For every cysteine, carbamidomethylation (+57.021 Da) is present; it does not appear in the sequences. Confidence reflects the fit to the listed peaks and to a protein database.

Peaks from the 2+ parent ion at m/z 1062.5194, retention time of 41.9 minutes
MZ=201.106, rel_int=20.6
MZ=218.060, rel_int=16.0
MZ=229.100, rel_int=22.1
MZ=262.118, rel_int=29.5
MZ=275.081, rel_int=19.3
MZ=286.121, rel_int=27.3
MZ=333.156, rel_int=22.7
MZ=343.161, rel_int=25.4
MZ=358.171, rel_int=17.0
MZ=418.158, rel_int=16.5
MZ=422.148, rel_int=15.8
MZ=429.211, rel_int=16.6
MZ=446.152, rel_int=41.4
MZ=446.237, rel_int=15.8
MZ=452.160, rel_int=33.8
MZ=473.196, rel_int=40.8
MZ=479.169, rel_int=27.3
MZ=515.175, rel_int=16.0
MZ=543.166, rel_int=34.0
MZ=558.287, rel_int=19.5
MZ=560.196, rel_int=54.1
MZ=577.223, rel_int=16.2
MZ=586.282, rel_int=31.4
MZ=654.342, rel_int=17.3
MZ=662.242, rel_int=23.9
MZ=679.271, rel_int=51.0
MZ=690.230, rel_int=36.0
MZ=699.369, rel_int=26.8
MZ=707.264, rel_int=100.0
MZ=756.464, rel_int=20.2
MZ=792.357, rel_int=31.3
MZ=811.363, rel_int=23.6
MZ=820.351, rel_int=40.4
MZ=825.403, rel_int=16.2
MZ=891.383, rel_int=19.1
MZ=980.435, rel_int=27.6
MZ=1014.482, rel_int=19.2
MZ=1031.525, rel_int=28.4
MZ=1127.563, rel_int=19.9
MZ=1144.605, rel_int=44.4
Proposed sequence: DKNDILNFAIPMGCNFIAA (0.90)
PTMs: only the fixed ones
Elemental formula: C94H146N24O28S2
Theoretical neutral mass: 2123.0180 Da
Share of listed intensity explained: 52%
Cleavages seen: 6 of 18
Protein: Pyruvate kinase (PF3D7_0626800, C6KTA4)
Stretches of unproven order: D1-N3, N7-A9, P11-A19
Marked peaks:
int. PMG 286.121
int. NFA 333.156
int. NDI 343.161
b3 358.171
int. CNF 422.148
int. PMGC 446.152
b4 473.196
int. GCNF 479.169
a5 558.287
int. PMGCN 560.196
b5 586.282
b6 699.369
int. PMGCNF 707.264
y9 980.435
b9-NH3 1014.482
b9 1031.525
b10-NH3 1127.563
b10 1144.605

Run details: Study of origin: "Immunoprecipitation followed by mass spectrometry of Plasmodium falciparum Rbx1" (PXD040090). The sample was sourced from Plasmodium falciparum 3D7. Cleaved with trypsin. Spectra were acquired by HCD fragmentation; the instrument was Q Exactive HF.